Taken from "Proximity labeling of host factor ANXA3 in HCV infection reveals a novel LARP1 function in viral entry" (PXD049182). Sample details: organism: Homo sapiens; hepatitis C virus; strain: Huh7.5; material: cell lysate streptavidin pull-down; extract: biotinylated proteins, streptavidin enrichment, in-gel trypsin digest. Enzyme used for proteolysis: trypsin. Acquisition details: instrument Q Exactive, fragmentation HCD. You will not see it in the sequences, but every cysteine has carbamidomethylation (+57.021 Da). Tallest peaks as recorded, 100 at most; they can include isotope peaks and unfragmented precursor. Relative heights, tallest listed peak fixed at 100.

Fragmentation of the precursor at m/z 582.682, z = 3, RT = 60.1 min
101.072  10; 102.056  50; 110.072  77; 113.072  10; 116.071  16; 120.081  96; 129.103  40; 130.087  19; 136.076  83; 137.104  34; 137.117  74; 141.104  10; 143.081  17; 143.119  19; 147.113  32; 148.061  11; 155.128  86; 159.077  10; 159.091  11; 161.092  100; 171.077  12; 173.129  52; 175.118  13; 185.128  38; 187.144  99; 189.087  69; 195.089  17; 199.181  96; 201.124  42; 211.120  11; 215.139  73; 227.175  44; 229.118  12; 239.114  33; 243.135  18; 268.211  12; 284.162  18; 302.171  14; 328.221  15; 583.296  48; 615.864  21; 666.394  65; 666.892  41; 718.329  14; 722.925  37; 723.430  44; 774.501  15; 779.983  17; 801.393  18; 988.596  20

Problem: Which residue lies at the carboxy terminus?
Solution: Lysine, symbol K.

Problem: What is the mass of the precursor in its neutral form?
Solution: Result 1745.024 Da; calc: (m/z − 1.00728) × 3.

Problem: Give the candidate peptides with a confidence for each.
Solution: TSLLTLEDVK(+8)QELIK(+8) [99%]

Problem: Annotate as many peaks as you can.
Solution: a2+ (161.092); y1+ (155.128); y1-H2O+ (137.117); b2+ (189.087); y11++ (666.394); imm. E (102.056); y12++ M+1 (723.430); y11++ M+1 (666.892); y12++ (722.925); y10++ (615.864); y8+ (988.596); b3-H2O+ (284.162); internal-LLT (328.221); y6+ (774.501); b3+ (302.171); y2+ (268.211); b2-H2O+ (171.077); imm. Q (101.072)

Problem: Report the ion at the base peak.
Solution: That's a2+ at m/z 161.092, in other words the first 2 residues (TS), charge 1+, minus CO.

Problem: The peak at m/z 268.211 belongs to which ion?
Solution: The peak at m/z 268.211 is assigned to y2+, which represents the last 2 residues (IK), charge 1+.